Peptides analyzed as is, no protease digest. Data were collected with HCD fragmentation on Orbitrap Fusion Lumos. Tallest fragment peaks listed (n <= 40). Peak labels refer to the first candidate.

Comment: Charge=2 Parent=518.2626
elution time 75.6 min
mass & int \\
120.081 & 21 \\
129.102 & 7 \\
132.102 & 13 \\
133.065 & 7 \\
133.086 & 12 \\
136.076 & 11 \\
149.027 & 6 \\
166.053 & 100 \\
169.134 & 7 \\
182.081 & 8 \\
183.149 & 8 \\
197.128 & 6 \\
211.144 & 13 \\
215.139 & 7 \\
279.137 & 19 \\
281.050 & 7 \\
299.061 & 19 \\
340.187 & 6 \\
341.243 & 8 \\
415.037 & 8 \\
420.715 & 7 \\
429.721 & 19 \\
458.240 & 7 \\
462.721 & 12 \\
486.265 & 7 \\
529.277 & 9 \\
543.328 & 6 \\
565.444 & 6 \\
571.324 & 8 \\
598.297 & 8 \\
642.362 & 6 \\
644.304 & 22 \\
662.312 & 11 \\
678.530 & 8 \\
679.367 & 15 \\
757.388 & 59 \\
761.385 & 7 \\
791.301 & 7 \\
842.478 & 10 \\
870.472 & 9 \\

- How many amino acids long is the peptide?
  The peptide has 10 residues.

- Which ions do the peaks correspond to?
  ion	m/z
y1 +M(ox)	166.053
y2 +L	279.137
b2 +LP	211.144
b6	571.324
b7 +A	642.362
b8 +D	757.388
b9 +L	870.472
y2-CH4SO	215.139
y7-CH4SO	662.312
y8-CH4SO	761.385
a2	183.149
a6	543.328
a9	842.478
parent-CH4SO++	486.265
internal PV-CO	169.134
internal PV	197.128
internal PVGGF	458.240
internal PVGGFA	529.277
immonium F	120.081

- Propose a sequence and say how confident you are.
  LPVGGFADLM(ox)
Confidence: very strong
Alternative assignments: n/a

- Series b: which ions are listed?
  b2, b6, b7, b8 and b9.